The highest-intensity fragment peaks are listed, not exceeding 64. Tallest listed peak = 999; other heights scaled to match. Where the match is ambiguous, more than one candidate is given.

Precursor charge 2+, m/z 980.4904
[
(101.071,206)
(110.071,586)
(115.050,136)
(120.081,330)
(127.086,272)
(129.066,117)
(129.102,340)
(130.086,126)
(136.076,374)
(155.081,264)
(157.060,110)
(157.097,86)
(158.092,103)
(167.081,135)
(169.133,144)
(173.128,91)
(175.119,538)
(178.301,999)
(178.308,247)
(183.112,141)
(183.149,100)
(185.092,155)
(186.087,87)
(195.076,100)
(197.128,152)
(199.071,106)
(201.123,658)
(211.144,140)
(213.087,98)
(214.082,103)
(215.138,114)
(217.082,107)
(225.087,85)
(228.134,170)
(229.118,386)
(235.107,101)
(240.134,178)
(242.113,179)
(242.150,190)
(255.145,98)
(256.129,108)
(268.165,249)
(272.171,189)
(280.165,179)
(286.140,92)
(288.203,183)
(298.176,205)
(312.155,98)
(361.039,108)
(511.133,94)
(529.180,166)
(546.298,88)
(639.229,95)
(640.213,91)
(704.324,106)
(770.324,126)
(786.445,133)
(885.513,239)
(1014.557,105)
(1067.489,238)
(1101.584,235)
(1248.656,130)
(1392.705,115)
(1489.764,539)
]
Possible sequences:
  DLGGQPGSFSEVQLQEIR - 99%
Formula: C84H134N24O30
Monoisotopic mass: 1958.9698 Da
Precursor mass error: -1.8 ppm
Backbone bonds with an ion: 11 of 17
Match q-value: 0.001
Protein: Peroxinectin (O3P69_008672, A0AAW0SLS0)
Location: 735-752
Specificity: one end was not made by the enzyme
Residues the ladder does not order: D1-L2, G4-Q5, G7-S8, Q13-E16
Interpreted peaks:
[
(101.071,206) [imm Q]
(110.071,586) [none]
(115.050,136) [none]
(120.081,330) [imm F]
(127.086,272) [none]
(129.066,117) [none]
(129.102,340) [none]
(130.086,126) [none]
(136.076,374) [none]
(155.081,264) [none]
(157.060,110) [none]
(157.097,86) [none]
(158.092,103) [y1-NH3]
(167.081,135) [none]
(169.133,144) [none]
(173.128,91) [none]
(175.119,538) [y1]
(178.301,999) [none]
(178.308,247) [none]
(183.112,141) [none]
(183.149,100) [none]
(185.092,155) [none]
(186.087,87) [none]
(195.076,100) [none]
(197.128,152) [none]
(199.071,106) [none]
(201.123,658) [a2]
(211.144,140) [none]
(213.087,98) [none]
(214.082,103) [none]
(215.138,114) [none]
(217.082,107) [none]
(225.087,85) [none]
(228.134,170) [internal LGG]
(229.118,386) [b2]
(235.107,101) [none]
(240.134,178) [none]
(242.113,179) [internal PGS]
(242.150,190) [none]
(255.145,98) [none]
(256.129,108) [none]
(268.165,249) [none]
(272.171,189) [none]
(280.165,179) [none]
(286.140,92) [b3]
(288.203,183) [y2]
(298.176,205) [none]
(312.155,98) [none]
(361.039,108) [none]
(511.133,94) [none]
(529.180,166) [none]
(546.298,88) [none]
(639.229,95) [none]
(640.213,91) [none]
(704.324,106) [none]
(770.324,126) [none]
(786.445,133) [y6]
(885.513,239) [y7]
(1014.557,105) [y8]
(1067.489,238) [none]
(1101.584,235) [y9]
(1248.656,130) [y10]
(1392.705,115) [y12]
(1489.764,539) [y13]
]

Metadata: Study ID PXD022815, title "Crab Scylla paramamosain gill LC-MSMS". Origin (species): Scylla paramamosain. Enzymatic digestion was performed using trypsin. Instrument = Orbitrap Fusion Lumos; fragmentation = HCD.